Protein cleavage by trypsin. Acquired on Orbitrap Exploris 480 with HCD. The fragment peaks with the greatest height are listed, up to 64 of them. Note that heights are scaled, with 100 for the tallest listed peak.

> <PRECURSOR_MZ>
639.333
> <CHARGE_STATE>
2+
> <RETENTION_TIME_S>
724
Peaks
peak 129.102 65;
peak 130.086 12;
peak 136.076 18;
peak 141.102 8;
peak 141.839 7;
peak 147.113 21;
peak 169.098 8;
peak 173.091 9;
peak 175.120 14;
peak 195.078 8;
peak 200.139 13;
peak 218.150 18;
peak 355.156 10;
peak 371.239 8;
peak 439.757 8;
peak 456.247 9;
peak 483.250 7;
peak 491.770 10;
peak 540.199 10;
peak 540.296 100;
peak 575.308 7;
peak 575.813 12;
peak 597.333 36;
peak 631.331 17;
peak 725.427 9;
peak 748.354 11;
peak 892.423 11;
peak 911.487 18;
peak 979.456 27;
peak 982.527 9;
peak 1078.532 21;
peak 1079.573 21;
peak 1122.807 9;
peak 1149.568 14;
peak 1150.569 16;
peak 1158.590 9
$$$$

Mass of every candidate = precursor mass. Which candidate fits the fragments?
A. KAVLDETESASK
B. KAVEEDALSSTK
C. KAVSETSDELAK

Choose C, KAVSETSDELAK.

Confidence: firm
Marked peaks:
y1-H2O 129.10
y1-NH3 130.09
y1 147.11
b2 200.14
y2 218.15
y5 575.31
y8 892.42
y9 979.46
y10 1078.53
y11 1149.57
y11 isotope 1150.57